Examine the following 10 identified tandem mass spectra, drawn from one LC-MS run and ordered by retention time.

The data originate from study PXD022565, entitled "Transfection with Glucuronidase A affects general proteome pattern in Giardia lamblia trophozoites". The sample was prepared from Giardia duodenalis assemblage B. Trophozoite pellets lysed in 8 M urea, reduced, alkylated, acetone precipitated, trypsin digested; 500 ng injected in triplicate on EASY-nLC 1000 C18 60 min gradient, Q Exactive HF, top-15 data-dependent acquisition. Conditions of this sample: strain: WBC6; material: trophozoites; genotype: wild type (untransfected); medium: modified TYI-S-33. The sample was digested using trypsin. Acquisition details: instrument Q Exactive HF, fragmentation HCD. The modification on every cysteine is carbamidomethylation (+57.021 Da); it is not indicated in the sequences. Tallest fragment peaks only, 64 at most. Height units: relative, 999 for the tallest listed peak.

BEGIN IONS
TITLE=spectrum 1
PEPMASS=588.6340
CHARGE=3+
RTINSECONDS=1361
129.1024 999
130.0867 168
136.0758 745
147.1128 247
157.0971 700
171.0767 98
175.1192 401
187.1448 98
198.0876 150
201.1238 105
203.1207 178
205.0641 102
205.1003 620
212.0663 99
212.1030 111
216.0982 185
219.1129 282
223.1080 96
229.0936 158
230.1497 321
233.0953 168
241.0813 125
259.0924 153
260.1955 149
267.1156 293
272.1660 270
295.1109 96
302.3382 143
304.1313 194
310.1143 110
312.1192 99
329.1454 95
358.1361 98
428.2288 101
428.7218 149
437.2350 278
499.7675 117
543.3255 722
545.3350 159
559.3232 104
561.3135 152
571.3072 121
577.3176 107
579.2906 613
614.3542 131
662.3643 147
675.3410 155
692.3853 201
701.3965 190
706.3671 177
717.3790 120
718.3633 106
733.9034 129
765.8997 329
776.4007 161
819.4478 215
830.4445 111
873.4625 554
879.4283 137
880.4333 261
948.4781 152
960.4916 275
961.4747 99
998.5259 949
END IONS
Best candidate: TMM(ox)GVTKPAESAPGTIR isolated at M+1 (confident, 99%)
Matched intensity: 29% | Bonds covered: 7 of 16 | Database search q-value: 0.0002
Assignments:
- y1, 175.1192
- a2, 205.1003
- b2, 233.0953
- y5²⁺, 272.1660
- internal-M(ox)GV, 304.1313
- y10²⁺, 499.7675
- y5, 543.3255
- y14²⁺, 692.3853
- y7, 701.3965
- y15-CH4SO²⁺, 733.9034
- y15²⁺, 765.8997
- y8, 830.4445
- y10, 998.5259

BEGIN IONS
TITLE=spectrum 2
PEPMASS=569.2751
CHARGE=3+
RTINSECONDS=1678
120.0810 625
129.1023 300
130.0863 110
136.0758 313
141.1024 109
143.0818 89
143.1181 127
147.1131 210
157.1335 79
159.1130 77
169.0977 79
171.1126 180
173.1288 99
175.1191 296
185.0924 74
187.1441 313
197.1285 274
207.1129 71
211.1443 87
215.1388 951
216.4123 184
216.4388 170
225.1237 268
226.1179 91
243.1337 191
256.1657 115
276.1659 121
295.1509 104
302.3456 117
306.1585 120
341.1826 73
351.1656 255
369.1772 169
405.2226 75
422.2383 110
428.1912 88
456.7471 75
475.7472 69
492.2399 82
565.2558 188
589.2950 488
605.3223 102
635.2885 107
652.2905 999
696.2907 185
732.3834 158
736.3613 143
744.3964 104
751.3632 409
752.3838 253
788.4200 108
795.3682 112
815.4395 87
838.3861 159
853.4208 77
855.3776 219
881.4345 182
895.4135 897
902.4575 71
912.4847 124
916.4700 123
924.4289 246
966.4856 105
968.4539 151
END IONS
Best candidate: RHPEDYGLFPSETR isolated at M+2 (confident, 99%)
Matched intensity: 22% | Bonds covered: 7 of 13 | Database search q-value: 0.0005
Assignments:
- imm. F, 120.0810
- imm. Y, 136.0758
- y1, 175.1191
- y2, 276.1659
- y5²⁺, 295.1509
- b7²⁺, 428.1912
- y4, 492.2399
- y5, 589.2950
- b5, 635.2885
- y6, 736.3613
- b7, 855.3776
- b8, 968.4539

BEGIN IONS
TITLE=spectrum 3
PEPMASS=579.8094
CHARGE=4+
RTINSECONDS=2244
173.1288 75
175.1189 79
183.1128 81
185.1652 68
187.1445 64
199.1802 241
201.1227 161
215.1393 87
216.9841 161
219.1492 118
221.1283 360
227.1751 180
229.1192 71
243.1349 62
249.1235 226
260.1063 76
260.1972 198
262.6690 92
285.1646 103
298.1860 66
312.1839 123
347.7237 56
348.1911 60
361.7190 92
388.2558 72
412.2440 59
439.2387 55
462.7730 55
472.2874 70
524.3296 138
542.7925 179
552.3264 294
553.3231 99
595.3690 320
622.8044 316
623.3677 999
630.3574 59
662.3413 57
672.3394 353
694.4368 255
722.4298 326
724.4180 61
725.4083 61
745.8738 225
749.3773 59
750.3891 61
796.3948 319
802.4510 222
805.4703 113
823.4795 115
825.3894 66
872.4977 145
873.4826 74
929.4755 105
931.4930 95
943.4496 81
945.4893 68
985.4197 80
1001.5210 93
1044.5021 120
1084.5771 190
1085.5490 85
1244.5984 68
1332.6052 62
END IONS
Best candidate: AGRPGLAVTFVCPDRDNVGALK isolated at M+3 (confident, 99%)
Matched intensity: 68% | Bonds covered: 12 of 21 | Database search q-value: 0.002
Assignments:
- internal-VT-CO, 173.1288
- internal-VT-H2O, 183.1128
- internal-VT, 201.1227
- internal-TF-CO, 221.1283
- internal-TF, 249.1235
- internal-VC, 260.1063
- y2, 260.1972
- b3, 285.1646
- b7²⁺, 312.1839
- internal-VTF, 348.1911
- b8²⁺, 361.7190
- y4, 388.2558
- b9²⁺, 412.2440
- b5, 439.2387
- a6, 524.3296
- y10²⁺, 542.7925
- b6, 552.3264
- a7, 595.3690
- y11²⁺, 622.8044
- b7, 623.3677
- y12²⁺, 672.3394
- a8, 694.4368
- b8, 722.4298
- y13²⁺, 745.8738
- y14²⁺, 796.3948
- b9-H2O, 805.4703
- b9, 823.4795
- y8, 872.4977
- y17-NH3²⁺, 929.4755
- y10, 1084.5771
- y11, 1244.5984

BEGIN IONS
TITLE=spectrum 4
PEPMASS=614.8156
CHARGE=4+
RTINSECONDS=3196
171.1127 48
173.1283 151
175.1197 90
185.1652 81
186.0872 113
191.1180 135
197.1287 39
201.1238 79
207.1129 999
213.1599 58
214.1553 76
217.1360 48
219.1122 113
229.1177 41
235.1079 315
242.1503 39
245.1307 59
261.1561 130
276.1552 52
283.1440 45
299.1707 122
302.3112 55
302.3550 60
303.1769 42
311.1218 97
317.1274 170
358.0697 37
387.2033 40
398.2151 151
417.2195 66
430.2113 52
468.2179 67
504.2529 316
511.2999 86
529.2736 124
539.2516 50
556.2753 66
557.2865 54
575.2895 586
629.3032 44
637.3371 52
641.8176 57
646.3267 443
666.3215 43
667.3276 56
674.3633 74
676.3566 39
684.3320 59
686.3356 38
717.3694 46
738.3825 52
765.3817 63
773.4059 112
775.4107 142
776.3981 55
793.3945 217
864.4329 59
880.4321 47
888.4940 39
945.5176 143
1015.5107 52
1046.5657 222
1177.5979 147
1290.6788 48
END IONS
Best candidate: QLDQAQVDKIFYAAAFAASNQR isolated at M+1 (confident, 99%)
Matched intensity: 33% | Bonds covered: 12 of 21 | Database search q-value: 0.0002
Assignments:
- y1, 175.1197
- a2, 214.1553
- b2, 242.1503
- internal-AQV, 299.1707
- y2, 303.1769
- y3, 417.2195
- y4, 504.2529
- b5-NH3, 539.2516
- b5, 556.2753
- y5, 575.2895
- y6-NH3, 629.3032
- y6, 646.3267
- b6-H2O, 666.3215
- b6-H2O 13C, 667.3276
- b6, 684.3320
- y21³⁺, 776.3981
- y7, 793.3945
- y8, 864.4329

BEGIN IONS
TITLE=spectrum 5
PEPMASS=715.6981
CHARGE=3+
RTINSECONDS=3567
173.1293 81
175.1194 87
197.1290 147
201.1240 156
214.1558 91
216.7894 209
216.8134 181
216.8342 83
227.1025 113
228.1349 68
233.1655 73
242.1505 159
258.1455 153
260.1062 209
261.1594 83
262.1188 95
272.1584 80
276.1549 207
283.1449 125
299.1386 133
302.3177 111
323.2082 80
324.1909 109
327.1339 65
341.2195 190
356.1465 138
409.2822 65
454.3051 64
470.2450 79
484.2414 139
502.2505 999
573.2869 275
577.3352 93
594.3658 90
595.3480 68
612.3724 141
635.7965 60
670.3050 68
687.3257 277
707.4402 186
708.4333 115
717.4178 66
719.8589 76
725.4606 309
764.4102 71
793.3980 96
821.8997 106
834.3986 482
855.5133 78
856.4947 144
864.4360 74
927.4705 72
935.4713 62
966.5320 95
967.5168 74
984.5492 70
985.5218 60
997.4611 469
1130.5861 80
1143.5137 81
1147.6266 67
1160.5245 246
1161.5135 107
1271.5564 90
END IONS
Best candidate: QLVLTGLMQYYFNAPEEK isolated at M+1 (confident, 99%)
Matched intensity: 72% | Bonds covered: 13 of 17 | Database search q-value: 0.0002
Assignments:
- a2, 214.1558
- internal-PE, 227.1025
- b2, 242.1505
- y2-H2O, 258.1455
- internal-MQ, 260.1062
- internal-FN, 262.1188
- internal-LTG, 272.1584
- y2, 276.1549
- internal-YY-CO, 299.1386
- b3-H2O, 323.2082
- b3-NH3, 324.1909
- internal-YY, 327.1339
- b3, 341.2195
- internal-PEE, 356.1465
- b4, 454.3051
- y4-H2O, 484.2414
- y4, 502.2505
- y5, 573.2869
- b6-H2O, 594.3658
- b6-NH3, 595.3480
- b6, 612.3724
- y10-H2O²⁺, 635.7965
- y6-NH3, 670.3050
- y6, 687.3257
- b7-H2O, 707.4402
- b7-NH3, 708.4333
- b7, 725.4606
- y7, 834.3986
- b8, 856.4947
- b9-H2O, 966.5320
- b9-NH3, 967.5168
- b9, 984.5492
- y8, 997.4611
- b10-NH3, 1130.5861
- y9-NH3, 1143.5137
- b10, 1147.6266
- y9, 1160.5245
- y10-NH3, 1271.5564

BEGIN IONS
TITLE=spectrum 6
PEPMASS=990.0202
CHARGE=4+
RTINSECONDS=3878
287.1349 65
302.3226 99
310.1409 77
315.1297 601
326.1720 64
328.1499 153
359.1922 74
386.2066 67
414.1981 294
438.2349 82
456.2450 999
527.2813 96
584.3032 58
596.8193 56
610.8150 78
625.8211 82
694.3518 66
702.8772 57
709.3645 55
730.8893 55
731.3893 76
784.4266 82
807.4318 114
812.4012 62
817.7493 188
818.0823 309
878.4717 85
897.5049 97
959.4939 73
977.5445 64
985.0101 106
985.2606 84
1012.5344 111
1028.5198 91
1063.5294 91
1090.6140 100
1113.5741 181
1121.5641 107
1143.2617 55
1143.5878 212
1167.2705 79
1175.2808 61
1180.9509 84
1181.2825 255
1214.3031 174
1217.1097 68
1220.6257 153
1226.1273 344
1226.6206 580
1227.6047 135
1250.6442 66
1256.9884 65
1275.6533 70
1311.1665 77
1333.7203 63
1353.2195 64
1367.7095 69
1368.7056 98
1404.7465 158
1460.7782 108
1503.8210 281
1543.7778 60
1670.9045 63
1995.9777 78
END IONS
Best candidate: DAGAVLSQIEHVLAVPIDAHSCPLPLHTDLSLQPPDK isolated at M+3 (confident, 99%)
Matched intensity: 80% | Bonds covered: 20 of 36 | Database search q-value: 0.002
Assignments:
- a4, 287.1349
- internal-PPD, 310.1409
- b4, 315.1297
- internal-PID, 326.1720
- y3, 359.1922
- b5, 414.1981
- y4-H2O, 438.2349
- y4, 456.2450
- b6, 527.2813
- y5, 584.3032
- b12²⁺, 610.8150
- y11²⁺, 625.8211
- b14-NH3²⁺, 694.3518
- b14²⁺, 702.8772
- y19³⁺, 709.3645
- y13²⁺, 730.8893
- y13²⁺ 13C, 731.3893
- y7, 784.4266
- y22³⁺, 817.7493
- y22³⁺ 13C, 818.0823
- y8, 897.5049
- y17²⁺, 959.4939
- prec-NH3⁴⁺, 985.0101
- prec-NH3⁴⁺ 13C, 985.2606
- y9, 1012.5344
- y19²⁺, 1063.5294
- y10, 1113.5741
- b11, 1121.5641
- y31³⁺, 1143.2617
- y31³⁺ 13C, 1143.5878
- y32³⁺, 1180.9509
- y32³⁺ 13C, 1181.2825
- y22-H2O²⁺, 1217.1097
- b12, 1220.6257
- y22²⁺, 1226.1273
- y22²⁺ 13C, 1226.6206
- y11, 1250.6442
- y23²⁺, 1275.6533
- y24²⁺, 1311.1665
- b13, 1333.7203
- y25²⁺, 1367.7095
- b14, 1404.7465
- y13, 1460.7782
- b15, 1503.8210
- y15, 1670.9045

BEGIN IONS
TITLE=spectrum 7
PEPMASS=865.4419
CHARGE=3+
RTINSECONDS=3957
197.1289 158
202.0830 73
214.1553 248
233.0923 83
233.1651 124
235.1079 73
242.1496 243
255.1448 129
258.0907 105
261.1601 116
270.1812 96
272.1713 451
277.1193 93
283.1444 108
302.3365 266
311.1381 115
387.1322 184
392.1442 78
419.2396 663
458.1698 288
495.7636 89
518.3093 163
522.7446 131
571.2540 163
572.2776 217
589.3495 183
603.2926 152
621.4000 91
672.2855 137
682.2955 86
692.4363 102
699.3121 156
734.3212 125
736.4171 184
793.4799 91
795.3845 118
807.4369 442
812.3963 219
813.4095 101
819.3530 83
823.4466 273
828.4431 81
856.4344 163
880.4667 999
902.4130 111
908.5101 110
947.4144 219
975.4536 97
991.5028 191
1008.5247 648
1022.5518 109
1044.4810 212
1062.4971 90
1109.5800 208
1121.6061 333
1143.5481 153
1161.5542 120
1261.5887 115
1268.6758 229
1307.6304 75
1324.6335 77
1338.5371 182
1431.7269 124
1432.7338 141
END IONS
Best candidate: QLPCEALYSVYFIQGSFAVFPR isolated at M+2 (confident, 98%)
Matched intensity: 67% | Bonds covered: 16 of 21 | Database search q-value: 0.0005
Assignments:
- a2, 214.1553
- internal-FI-CO, 233.1651
- internal-SF, 235.1079
- b2, 242.1496
- y2-NH3, 255.1448
- internal-PC, 258.0907
- internal-FI, 261.1601
- y2, 272.1713
- internal-YF-CO, 283.1444
- internal-YF, 311.1381
- internal-PCE, 387.1322
- y3, 419.2396
- internal-PCEA, 458.1698
- y9-H2O²⁺, 495.7636
- y4, 518.3093
- internal-PCEAL, 571.2540
- y5, 589.3495
- b6-NH3, 682.2955
- b6, 699.3121
- internal-PCEALY, 734.3212
- y6, 736.4171
- b7, 812.3963
- y7, 823.4466
- y8, 880.4667
- b8, 975.4536
- y9-NH3, 991.5028
- y9, 1008.5247
- b9-H2O, 1044.4810
- b9, 1062.4971
- y10, 1121.6061
- b10-H2O, 1143.5481
- b10, 1161.5542
- y11, 1268.6758
- b11, 1324.6335
- y12, 1431.7269
- y12 13C, 1432.7338

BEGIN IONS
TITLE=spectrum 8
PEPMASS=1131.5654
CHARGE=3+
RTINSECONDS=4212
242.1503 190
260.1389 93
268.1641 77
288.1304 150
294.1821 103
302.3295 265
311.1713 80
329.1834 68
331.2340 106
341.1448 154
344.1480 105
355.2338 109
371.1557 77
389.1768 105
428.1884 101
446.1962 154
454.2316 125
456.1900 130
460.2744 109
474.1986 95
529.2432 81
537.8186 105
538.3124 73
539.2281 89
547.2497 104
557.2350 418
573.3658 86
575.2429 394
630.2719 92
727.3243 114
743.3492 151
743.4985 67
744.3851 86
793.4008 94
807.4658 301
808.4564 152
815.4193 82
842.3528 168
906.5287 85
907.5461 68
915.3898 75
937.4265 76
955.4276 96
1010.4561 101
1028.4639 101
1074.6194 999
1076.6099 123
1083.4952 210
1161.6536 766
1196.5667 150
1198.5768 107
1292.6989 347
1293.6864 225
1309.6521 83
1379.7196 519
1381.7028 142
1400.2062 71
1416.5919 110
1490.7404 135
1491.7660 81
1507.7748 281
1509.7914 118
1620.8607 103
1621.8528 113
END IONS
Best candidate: ADTWTPDQLSADDIQLLQSMSPAVSFLEALK isolated at M+2 (confident, 98%)
Matched intensity: 66% | Bonds covered: 16 of 30 | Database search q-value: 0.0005
Assignments:
- internal-QL, 242.1503
- internal-PAV, 268.1641
- internal-QLS-H2O, 311.1713
- internal-QLS, 329.1834
- y3, 331.2340
- internal-PDQ, 341.1448
- internal-DDI, 344.1480
- internal-IQL, 355.2338
- internal-PDQL, 454.2316
- b4-H2O, 456.1900
- y4, 460.2744
- b4, 474.1986
- y10²⁺, 537.8186
- a5, 547.2497
- b5-H2O, 557.2350
- y5, 573.3658
- b5, 575.2429
- y7, 807.4658
- y8, 906.5287
- b8, 915.3898
- b9-H2O, 1010.4561
- b9, 1028.4639
- y10, 1074.6194
- y11, 1161.6536
- y12, 1292.6989
- y24-H2O²⁺, 1293.6864
- y13, 1379.7196
- y26-NH3²⁺, 1400.2062
- b13, 1416.5919
- y14-NH3, 1490.7404
- y14, 1507.7748
- y15, 1620.8607
- y15 13C, 1621.8528

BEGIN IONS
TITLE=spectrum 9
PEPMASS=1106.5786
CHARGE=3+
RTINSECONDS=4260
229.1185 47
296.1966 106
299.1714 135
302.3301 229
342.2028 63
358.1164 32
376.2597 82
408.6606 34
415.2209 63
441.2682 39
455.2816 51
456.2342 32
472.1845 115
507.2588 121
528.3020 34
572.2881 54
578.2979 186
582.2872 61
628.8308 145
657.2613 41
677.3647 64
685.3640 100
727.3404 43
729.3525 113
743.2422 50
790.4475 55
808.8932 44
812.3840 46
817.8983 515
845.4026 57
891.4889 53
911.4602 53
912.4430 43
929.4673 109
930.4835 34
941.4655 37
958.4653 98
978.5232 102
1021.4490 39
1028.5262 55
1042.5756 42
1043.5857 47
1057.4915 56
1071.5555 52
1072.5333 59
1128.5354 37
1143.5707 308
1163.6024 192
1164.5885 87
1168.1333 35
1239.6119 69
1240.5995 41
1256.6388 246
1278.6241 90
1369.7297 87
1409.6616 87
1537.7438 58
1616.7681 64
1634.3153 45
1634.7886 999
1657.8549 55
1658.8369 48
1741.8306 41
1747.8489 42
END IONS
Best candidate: IANPDAFTVVDLILSIPGAMDGQSTLVASCIK isolated at M+1 (confident, 99%)
Matched intensity: 69% | Bonds covered: 20 of 31 | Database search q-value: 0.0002
Assignments:
- internal-DL, 229.1185
- b3, 299.1714
- internal-DLI, 342.2028
- internal-VDLI, 441.2682
- internal-DLIL, 455.2816
- internal-PGAMD, 472.1845
- y4, 507.2588
- y5, 578.2979
- b6, 582.2872
- y6, 677.3647
- b7, 729.3525
- y7, 790.4475
- y16-H2O²⁺, 808.8932
- b8-H2O, 812.3840
- y16²⁺, 817.8983
- y8, 891.4889
- b9-H2O, 911.4602
- b9-NH3, 912.4430
- b9, 929.4673
- y9, 978.5232
- b10, 1028.5262
- b11, 1143.5707
- y11, 1163.6024
- b12-NH3, 1239.6119
- b12, 1256.6388
- y12, 1278.6241
- b13, 1369.7297
- y13, 1409.6616
- y15, 1537.7438
- y16-H2O, 1616.7681
- y16, 1634.7886
- y17, 1747.8489

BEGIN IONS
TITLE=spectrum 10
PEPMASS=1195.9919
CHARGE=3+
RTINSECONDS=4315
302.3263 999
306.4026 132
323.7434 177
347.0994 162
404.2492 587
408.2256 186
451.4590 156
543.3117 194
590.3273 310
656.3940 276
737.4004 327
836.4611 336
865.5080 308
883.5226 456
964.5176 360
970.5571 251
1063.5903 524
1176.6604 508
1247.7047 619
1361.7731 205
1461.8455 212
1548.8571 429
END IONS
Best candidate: IGSVSVIGAVSPAAGDLSDAVAVSTLAIVQVFWGLSK isolated at M+1 (fairly confident, 90%)
Matched intensity: 74% | Bonds covered: 14 of 36 | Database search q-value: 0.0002
Assignments:
- y4, 404.2492
- b6, 543.3117
- y5, 590.3273
- b7, 656.3940
- y6, 737.4004
- y7, 836.4611
- b10-H2O, 865.5080
- b10, 883.5226
- y8, 964.5176
- b11, 970.5571
- y9, 1063.5903
- y10, 1176.6604
- y11, 1247.7047
- y13, 1461.8455
- y14, 1548.8571